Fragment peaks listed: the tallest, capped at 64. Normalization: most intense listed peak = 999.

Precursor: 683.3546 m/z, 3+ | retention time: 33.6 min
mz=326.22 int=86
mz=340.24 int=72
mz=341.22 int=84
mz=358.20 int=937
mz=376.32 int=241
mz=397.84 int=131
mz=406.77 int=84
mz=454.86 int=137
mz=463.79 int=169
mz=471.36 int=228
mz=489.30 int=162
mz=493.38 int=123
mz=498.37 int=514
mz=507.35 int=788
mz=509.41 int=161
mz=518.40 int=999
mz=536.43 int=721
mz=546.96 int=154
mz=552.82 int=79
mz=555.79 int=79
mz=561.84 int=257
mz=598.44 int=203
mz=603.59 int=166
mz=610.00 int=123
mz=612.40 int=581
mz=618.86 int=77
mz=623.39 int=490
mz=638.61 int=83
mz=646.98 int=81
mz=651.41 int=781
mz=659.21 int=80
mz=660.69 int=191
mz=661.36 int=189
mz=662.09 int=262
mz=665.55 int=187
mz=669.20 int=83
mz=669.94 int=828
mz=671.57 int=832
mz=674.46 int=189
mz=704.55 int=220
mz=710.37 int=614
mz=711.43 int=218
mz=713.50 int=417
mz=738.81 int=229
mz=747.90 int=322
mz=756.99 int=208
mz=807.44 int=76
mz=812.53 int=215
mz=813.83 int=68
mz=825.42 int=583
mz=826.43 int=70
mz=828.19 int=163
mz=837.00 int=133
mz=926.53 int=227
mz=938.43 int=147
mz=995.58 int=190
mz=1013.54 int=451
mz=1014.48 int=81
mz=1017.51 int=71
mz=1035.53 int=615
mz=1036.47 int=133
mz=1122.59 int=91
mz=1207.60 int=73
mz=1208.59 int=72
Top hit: (tmt)-GHSSLTNSPLDSSC(cam)K(tmt) (99%)
Theoretical neutral mass: 2047.0410 Da
Precursor error: +0.5 ppm
Bond coverage: 10 of 14
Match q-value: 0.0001
Species: Homo sapiens
Interpreted peaks: [(358.20, "y1-H2O"), (376.32, "y1"), (406.77, "b6++"), (454.86, "b7-H2O++"), (463.79, "b7++"), (493.38, "b3-H2O"), (498.37, "b8-H2O++"), (507.35, "b8++"), (509.41, "y7-H2O++"), (518.40, "y7++"), (536.43, "y2"), (546.96, "b9-H2O++"), (552.82, "y8-H2O++"), (555.79, "b9++"), (561.84, "y8++"), (598.44, "b4"), (603.59, "b10-H2O++"), (610.00, "y9-H2O++"), (612.40, "b10++"), (618.86, "y9++"), (623.39, "y3"), (704.55, "b12-H2O++"), (710.37, "y4"), (713.50, "b12++"), (747.90, "b13-H2O++"), (756.99, "b13++"), (807.44, "y5-H2O"), (812.53, "b6"), (825.42, "y5"), (826.43, "y5 isotope"), (837.00, "b14++"), (926.53, "b7"), (938.43, "y6"), (995.58, "b8-H2O"), (1013.54, "b8"), (1014.48, "b8 isotope"), (1017.51, "y7-H2O"), (1035.53, "y7"), (1036.47, "y7 isotope"), (1122.59, "y8")]

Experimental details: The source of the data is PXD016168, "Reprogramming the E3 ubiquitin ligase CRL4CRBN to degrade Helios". Biological source: Homo sapiens. Experimental condition: run type: fraction series; strain: Jurkat; material: cells; health: T-cell acute lymphoblastic leukemia cell line; time: 4 hours; tmt channels: vehicle (DMSO) x3, ALV1 1 µM, ALV2 1 µM; fraction: 10. The proteins were cleaved with trypsin. Fragment spectra were generated by CID and measured on Orbitrap Fusion Lumos. MS2 resolution: low (0.5 m/z tolerance).